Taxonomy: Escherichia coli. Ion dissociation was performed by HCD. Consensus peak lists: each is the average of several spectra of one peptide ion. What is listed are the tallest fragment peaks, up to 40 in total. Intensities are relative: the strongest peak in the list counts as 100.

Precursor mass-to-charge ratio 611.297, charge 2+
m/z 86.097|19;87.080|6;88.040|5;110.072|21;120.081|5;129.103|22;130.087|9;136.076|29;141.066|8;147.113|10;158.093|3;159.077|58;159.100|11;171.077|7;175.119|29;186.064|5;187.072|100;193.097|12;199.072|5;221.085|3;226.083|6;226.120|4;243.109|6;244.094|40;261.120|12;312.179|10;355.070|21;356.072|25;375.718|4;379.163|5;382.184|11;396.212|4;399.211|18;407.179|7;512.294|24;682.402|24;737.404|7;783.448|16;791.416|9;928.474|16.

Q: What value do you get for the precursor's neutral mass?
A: A neutral mass of 1220.579 Da follows from (m/z − 1.00728) × 2.

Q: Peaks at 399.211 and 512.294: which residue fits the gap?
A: The distance between the peaks is 113.083, which fits the residue mass of leucine or isoleucine (L/I), 113.084.

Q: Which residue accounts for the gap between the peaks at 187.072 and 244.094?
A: The gap is 57.022, which matches glycine (G), residue mass 57.021.

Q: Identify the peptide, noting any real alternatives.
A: DAGY(diox)TAVISHR
Posterior probability: 0.99

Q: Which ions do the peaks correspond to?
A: 187.072 is b2, 159.077 is a2, 244.094 is b3, 136.076 is imm(Y), 175.119 is y1, 512.294 is y4, 682.402 is y6, 110.072 is imm(H), 86.097 is imm(L/I), 399.211 is y3, 783.448 is y7, 382.184 is y3-NH3, 312.179 is y2, 226.083 is b3-H2O, 88.040 is a1, 158.093 is y1-NH3

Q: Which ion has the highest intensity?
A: The peak at m/z 187.072 belongs to b2, i.e. the first 2 residues (DA), charge 1+.

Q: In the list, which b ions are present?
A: b2 and b3.

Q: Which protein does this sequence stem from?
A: Enolase (eno, P0A6P9), residues 361 to 371.